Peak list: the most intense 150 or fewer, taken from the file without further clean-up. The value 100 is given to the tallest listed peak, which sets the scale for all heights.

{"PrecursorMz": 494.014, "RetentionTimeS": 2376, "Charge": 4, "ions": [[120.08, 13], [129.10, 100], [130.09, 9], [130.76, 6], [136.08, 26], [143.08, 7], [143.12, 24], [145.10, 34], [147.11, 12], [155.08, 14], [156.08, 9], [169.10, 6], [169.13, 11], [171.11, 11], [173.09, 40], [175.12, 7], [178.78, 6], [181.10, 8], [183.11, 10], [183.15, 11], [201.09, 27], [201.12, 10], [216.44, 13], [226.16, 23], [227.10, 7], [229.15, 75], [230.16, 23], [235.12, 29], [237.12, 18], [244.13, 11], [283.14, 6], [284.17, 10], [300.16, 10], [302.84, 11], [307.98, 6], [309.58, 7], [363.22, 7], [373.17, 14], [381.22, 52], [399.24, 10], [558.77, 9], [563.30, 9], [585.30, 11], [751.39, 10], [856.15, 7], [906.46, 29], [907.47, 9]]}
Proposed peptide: TAAEVAGIEPKPEEGIPHK
Certainty: fairly high, 90%
Other contenders: none in contention
PTMs: none; Theoretical neutral mass: 1972.0266 Da; Share of listed intensity explained: 42%; From protein: Lysine--tRNA ligase (ALT_0698, A0AAN4T735); Measured neutral mass: 1972.027 Da
Assigned peaks:
129.10: y1-H2O
130.09: y1-NH3
145.10: a2
147.11: y1
155.08: b2-H2O
173.09: b2
244.13: b3
284.17: y2
300.16: int(AEV)
373.17: b4
381.22: y3
906.46: y8
907.47: y8 isotope

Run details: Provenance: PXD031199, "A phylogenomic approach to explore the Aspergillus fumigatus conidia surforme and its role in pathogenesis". The sample: material: conidial surface peptides (trypsin shaving); medium: potato dextrose agar. Proteins were proteolysed with trypsin. The mass spectrometer was Q Exactive HF.